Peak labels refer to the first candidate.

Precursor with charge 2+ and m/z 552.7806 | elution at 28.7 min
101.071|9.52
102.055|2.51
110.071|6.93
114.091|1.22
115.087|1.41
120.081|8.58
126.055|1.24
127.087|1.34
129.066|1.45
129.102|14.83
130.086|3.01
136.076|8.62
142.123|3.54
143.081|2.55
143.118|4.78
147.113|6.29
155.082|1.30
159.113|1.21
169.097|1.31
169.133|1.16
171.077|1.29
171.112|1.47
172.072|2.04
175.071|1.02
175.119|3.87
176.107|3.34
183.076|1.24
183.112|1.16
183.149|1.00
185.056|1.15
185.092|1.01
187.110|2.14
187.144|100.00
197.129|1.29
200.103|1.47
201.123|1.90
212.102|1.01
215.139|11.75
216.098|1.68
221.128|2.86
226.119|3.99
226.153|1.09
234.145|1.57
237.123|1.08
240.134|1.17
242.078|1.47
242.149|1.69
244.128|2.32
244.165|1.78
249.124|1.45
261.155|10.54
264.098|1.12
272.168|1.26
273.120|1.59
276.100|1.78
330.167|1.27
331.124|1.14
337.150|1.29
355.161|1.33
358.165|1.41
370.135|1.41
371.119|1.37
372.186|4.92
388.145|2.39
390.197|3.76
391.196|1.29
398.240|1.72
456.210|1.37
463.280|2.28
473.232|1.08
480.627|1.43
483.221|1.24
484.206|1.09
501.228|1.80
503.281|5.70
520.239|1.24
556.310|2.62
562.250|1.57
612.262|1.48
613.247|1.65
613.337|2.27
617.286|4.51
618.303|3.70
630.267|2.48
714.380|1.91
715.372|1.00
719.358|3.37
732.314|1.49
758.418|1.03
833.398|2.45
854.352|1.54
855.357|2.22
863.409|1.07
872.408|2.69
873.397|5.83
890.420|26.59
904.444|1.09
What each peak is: 147.113: y1; 261.155: y2; 390.197: y3; 503.281: y4; 618.303: y5; 719.358: y6; 833.398: y7; 890.420: y8; 215.139: b2; 129.102: y1-H2O; 130.086: y1-NH3; 244.128: y2-NH3; 372.186: y3-H2O; 872.408: y8-H2O; 873.397: y8-NH3; 197.129: b2-H2O; 187.144: a2; 244.165: a3; 143.118: int IG-CO; 171.112: int IG; 172.072: int GN; 216.098: int NT; 273.120: int GNT; 330.167: int TDL; 331.124: int NTD; 388.145: int GNTD; 102.055: imm(E)
What it could be: {"TIGNTDLENK": "99%"}
Modifications: none | Elemental formula: C45H77N13O19 | Monoisotopic mass: 1103.5459 Da | Mass error: +0.7 ppm | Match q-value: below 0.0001 | Protein match: RNA helicase (Mtr4, Q9Y134) | Protein positions: 1026-1035 | Neutral mass: 1103.547 Da

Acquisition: Sample organism: Drosophila melanogaster. Proteolytic enzyme: trypsin. The spectra come from Q Exactive, and fragmentation was by HCD.